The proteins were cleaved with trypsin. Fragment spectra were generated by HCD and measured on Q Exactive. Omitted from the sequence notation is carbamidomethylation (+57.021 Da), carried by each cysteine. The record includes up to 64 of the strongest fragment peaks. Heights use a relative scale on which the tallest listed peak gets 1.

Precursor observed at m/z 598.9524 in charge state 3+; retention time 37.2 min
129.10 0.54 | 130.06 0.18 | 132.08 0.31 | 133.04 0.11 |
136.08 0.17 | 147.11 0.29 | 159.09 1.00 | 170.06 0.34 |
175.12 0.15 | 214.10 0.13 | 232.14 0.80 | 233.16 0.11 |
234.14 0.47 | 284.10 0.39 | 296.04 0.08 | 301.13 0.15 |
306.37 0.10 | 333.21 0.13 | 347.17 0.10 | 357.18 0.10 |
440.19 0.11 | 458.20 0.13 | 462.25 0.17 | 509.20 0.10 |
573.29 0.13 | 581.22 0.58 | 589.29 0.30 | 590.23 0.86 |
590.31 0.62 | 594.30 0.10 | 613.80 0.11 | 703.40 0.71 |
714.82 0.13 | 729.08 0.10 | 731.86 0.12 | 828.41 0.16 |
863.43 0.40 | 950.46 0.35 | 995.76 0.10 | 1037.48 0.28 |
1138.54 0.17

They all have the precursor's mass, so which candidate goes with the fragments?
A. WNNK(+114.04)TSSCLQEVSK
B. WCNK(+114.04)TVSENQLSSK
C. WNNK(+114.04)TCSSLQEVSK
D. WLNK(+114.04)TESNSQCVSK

A
The b and y ions that match come to 11 for A, 2 for B, 9 for C and 3 for D.

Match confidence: 0.99
Ion assignments: 147.11 = y1; 234.14 = y2; 333.21 = y3; 462.25 = y4; 590.31 = y5; 703.40 = y6; 863.43 = y7; 950.46 = y8; 1037.48 = y9; 1138.54 = y10; 301.13 = b2; 129.10 = y1-H2O; 573.29 = y5-NH3; 284.10 = b2-NH3; 458.20 = b7-NH3²⁺; 357.18 = int. QEV; 133.04 = Imm-C(cam); 159.09 = Imm-W